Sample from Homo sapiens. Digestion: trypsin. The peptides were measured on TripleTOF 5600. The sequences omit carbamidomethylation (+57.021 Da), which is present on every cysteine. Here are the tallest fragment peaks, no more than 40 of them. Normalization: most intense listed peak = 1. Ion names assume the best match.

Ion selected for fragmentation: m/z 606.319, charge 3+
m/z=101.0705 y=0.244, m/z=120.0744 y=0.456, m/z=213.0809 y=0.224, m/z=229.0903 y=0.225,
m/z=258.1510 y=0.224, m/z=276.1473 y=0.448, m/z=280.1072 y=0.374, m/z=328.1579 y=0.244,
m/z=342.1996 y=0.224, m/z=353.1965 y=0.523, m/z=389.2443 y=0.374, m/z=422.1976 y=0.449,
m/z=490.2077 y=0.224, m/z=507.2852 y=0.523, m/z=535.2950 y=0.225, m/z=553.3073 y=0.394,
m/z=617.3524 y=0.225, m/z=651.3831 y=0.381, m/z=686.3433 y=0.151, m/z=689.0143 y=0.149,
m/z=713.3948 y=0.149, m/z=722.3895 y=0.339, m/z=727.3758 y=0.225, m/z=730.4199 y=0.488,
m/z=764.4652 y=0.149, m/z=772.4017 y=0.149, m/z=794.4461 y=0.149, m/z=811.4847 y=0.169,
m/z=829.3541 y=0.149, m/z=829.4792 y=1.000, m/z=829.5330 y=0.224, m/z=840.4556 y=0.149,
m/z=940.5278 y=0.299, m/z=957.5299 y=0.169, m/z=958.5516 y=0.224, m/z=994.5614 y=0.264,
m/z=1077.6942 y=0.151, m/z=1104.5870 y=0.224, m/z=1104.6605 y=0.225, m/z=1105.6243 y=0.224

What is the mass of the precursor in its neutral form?
With 1.00728 as the proton mass, (m/z − 1.00728) × 3 = 1815.935 Da.

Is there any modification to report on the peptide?
Yes, modified as follows: cyclisation to pyroglutamate on the N-terminus.

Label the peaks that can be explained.
imm. Q (101.0705), int(NN) (229.0903), y2-H2O (258.1510), y2 (276.1473), int(VNN) (328.1579), y3 (389.2443), b4-H2O (422.1976), b5-H2O (535.2950), b5 (553.3073), y6-NH3 (713.3948), y6 (730.4199), y7-H2O (811.4847), y7 (829.4792), y8-NH3 (940.5278), y8 (957.5299), y9 (1104.5870)

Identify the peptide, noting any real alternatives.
{"(pyro)-QIQSLCFQVNNLLEK": 0.99}

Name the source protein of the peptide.
COP9 signalosome complex subunit 4 (COPS4, Q9BT78), residues 373 to 387.

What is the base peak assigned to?
You are looking at y7 at m/z 829.4792, which corresponds to the last 7 residues (VNNLLEK), charge 1+.